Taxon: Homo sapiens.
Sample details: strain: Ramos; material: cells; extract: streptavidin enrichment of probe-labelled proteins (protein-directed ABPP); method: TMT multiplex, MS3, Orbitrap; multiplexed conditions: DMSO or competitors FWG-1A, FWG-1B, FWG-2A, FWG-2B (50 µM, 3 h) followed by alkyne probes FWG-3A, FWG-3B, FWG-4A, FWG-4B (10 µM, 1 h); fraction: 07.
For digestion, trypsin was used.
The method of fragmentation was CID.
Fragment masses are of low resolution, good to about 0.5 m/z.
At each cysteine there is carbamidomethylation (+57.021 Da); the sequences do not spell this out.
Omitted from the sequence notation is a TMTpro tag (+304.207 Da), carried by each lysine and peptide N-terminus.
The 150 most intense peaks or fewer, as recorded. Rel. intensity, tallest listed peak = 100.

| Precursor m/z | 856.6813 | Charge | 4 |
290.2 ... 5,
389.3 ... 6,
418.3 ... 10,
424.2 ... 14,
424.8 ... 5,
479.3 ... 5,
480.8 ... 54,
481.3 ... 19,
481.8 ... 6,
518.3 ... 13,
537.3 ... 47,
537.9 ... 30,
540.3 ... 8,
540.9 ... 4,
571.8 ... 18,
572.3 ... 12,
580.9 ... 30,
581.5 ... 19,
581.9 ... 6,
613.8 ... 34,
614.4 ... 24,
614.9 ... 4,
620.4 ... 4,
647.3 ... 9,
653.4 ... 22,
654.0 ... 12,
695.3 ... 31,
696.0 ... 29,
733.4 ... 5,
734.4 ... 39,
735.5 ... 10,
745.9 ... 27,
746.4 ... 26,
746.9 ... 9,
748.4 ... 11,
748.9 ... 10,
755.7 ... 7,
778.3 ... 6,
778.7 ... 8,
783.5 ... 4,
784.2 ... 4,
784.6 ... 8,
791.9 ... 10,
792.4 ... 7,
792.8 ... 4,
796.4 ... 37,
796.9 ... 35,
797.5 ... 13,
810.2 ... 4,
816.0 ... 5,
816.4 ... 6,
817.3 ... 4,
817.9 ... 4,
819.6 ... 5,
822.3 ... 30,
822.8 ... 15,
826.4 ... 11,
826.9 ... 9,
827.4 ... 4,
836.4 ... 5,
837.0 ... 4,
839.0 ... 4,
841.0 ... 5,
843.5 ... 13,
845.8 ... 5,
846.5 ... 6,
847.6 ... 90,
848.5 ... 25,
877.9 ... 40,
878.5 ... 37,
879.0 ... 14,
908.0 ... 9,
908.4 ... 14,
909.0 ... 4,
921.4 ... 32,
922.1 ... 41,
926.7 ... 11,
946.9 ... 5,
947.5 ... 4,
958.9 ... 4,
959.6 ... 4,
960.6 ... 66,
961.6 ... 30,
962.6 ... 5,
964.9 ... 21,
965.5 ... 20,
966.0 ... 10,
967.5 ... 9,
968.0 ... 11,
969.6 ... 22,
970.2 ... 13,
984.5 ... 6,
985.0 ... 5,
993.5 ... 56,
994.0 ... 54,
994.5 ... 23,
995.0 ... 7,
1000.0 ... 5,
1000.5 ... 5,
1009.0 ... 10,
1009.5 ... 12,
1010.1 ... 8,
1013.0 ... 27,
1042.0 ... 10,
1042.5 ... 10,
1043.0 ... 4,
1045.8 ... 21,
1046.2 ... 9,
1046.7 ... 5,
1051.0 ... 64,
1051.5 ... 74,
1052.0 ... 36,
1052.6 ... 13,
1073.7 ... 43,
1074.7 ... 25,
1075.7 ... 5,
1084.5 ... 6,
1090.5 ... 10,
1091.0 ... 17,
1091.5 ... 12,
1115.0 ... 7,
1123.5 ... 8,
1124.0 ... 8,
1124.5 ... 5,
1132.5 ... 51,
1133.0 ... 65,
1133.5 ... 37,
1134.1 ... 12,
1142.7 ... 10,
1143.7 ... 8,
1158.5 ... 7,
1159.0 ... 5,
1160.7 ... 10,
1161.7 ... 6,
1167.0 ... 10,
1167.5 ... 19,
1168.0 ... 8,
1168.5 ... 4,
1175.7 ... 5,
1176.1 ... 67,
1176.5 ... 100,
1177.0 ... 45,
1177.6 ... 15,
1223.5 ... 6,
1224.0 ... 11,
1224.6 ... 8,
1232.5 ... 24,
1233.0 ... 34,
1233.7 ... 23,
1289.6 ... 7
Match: LSDGGLLLSYDGSSYTTYM(ox)KEEVDR
ID confidence: 99%
Intensity explained: 35% | Bonds covered: 19 of 24 | Protein match: Acetyl-CoA carboxylase 1 (ACACA, Q13085) | Position in protein: 709-733
Ion assignments:
b6	847.6
y15^2	1051.5
y17^2	1176.1
b7	960.6
y16^2	1133.0
y14^2	993.5
b8	1073.7
y11^2	877.9
b5	734.4
y10^2	796.4
y18^2	1233.0
y7^2	613.8
y12^2	921.4
y18^3	822.3
b7 iso1	961.6
b8 iso1	1074.7
b6 iso1	848.5
y13^2	964.9
y4	518.3
b12^2	748.4
b13^2	791.9
b9-H2O	1142.7
b5 iso1	735.5
b9	1160.7
b1	418.3
y5	647.3
b16^2	967.5
y17^3	784.6
b9-H2O iso1	1143.7
y3	389.3
b9 iso1	1161.7
y2	290.2
b3	620.4